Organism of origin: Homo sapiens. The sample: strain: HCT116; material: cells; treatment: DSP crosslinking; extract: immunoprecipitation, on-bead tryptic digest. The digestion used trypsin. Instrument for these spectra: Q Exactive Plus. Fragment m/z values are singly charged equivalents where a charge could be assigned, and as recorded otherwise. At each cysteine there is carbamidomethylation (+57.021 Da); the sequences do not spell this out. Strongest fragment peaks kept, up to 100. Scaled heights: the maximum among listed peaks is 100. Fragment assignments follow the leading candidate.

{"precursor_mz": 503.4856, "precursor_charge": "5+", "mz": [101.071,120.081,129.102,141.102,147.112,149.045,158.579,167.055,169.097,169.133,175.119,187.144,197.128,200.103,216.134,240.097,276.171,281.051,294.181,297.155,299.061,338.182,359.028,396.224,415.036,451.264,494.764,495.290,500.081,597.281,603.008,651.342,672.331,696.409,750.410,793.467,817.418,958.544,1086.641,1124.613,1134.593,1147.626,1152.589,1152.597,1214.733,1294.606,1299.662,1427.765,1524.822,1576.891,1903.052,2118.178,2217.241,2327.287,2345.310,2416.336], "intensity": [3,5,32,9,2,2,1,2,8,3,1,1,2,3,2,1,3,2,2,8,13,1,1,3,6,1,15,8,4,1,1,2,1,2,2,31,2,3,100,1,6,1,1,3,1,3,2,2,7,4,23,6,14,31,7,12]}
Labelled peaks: 147.112: y1 | 696.409: y6 | 793.467: y7 | 1086.641: y10 | 1214.733: y11 | 1576.891: y15 | 1903.052: y18 | 2118.178: y20 | 2217.241: y21 | 2345.310: y22 | 2416.336: y23 | 169.097: b2 | 297.155: b3 | 396.224: b4 | 1152.597: b12 | 1299.662: b13 | 1427.765: b14 | 1524.822: b15 | 129.102: y1-H2O | 2327.287: y22-H2O | 1134.593: b12-H2O | 141.102: a2 | 500.081: prec-NH3^5+ | 169.133: PV-CO internal | 197.128: PV internal | 200.103: AQ internal | 216.134: SK internal | 276.171: FK internal | 294.181: PPV internal | 101.071: Imm-Q | 120.081: Imm-F
Peptide: PAQVSKPTQGSAFKPPVPPRPQAK
Reliability: 99%
Modifications: none
Formula: C114H185N33O31
Calculated monoisotopic mass: 2512.3914 Da
Precursor mass error: +0.1 ppm
Explained intensity: 82%
Protein match: PDZ domain-containing protein 8 (PDZD8, Q8NEN9)
Stretches of unproven order: S5-K6, P7-Q9, G10-A12, P16-V17, P19-A23